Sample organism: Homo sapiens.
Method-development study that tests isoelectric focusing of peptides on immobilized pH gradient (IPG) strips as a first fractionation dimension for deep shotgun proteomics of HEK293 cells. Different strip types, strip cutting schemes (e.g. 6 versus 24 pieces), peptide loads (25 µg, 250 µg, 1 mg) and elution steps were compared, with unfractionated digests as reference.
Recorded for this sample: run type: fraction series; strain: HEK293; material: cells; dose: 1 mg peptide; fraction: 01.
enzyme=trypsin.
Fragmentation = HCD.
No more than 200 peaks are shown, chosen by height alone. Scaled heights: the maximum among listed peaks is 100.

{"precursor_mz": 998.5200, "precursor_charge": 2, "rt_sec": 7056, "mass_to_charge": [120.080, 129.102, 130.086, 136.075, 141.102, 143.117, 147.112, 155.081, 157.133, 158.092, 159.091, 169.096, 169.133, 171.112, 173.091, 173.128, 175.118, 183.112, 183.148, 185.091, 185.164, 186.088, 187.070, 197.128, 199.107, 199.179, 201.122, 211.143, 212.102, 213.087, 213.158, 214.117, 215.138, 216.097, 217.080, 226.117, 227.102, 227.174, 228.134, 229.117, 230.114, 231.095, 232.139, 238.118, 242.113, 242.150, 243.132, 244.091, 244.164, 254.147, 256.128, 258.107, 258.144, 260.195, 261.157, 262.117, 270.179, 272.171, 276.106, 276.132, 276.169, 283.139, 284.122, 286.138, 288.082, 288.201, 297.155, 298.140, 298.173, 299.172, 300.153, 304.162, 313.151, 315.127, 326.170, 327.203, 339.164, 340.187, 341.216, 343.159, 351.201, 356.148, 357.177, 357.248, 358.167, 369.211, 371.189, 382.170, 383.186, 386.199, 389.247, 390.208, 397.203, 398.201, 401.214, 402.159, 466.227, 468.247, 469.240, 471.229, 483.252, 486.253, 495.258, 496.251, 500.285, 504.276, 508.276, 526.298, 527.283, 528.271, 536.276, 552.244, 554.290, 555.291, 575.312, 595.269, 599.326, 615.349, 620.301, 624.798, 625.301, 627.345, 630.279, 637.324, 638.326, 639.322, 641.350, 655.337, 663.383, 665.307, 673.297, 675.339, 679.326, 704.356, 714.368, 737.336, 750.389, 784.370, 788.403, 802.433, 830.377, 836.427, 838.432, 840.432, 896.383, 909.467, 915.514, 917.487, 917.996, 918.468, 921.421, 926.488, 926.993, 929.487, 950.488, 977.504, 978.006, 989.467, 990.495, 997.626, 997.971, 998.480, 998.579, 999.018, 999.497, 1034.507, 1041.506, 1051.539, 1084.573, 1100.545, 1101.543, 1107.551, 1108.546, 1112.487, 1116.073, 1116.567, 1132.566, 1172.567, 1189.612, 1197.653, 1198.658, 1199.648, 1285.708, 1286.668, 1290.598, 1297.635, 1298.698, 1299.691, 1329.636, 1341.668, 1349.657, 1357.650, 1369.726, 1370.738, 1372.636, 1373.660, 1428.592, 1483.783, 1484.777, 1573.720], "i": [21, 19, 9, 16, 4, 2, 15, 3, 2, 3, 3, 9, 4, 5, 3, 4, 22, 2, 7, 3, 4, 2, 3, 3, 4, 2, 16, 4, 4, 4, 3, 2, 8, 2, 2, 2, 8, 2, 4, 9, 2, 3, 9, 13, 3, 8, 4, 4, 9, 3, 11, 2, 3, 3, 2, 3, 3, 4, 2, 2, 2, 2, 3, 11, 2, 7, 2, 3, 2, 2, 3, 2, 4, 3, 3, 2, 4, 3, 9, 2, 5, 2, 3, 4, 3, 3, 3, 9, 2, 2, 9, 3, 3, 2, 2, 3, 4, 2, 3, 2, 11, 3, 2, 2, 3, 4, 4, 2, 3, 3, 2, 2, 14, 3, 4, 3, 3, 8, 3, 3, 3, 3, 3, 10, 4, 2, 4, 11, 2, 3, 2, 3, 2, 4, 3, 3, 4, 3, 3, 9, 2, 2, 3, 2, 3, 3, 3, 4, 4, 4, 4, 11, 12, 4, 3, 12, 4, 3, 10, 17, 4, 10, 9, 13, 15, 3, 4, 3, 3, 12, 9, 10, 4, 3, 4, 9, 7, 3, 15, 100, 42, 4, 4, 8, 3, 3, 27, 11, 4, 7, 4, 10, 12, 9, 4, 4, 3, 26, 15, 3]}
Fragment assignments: [(175.118, "y1 +R"), (276.169, "y2 +T"), (389.247, "y3 +L"), (504.276, "y4 +D"), (575.312, "y5 +A"), (802.433, "y7 +NL"), (915.514, "y8 +I"), (1197.653, "y11 +PAN"), (599.326, "y11 2+"), (1298.698, "y12 +T"), (1369.726, "y13 +A"), (1483.783, "y14 +N"), (926.488, "y18 2+"), (242.113, "b2 +(carb)-TP"), (313.151, "b3 +A"), (158.092, "y1-NH3"), (641.350, "y12-NH3 2+"), (917.487, "y18-H2O 2+"), (382.170, "b4-H2O"), (495.258, "b5-H2O"), (214.117, "a2"), (238.118, "int. PAS-H2O"), (256.128, "int. PAS"), (283.139, "int. PAN"), (299.172, "int. INA"), (300.153, "int. LAD"), (341.216, "int. INL"), (369.211, "int. PASI"), (386.199, "int. ASIN"), (483.252, "int. PASIN"), (554.290, "int. PASINA"), (555.291, "int. PASINA M+1"), (917.996, "y18-H2O 2+ M+1"), (926.993, "y18 2+ M+1"), (1198.658, "y11 M+1"), (1299.691, "y12 M+1"), (1370.738, "y13 M+1"), (1484.777, "y14 M+1")]
Proposed peptide: (carb)-TPASINATPANINLADLTR, near certain
Modified residues: carbamylation on the N-terminus | Chemical formula: C84H142N26O30 | Calculated mass: 1995.0385 Da | Mass error: -6.5 ppm | Matched intensity: 36% | Cleavages seen: 14 of 18 | Protein: Transcription elongation factor SPT6 (SUPT6H, Q7KZ85) | Observed mass: 1995.025 Da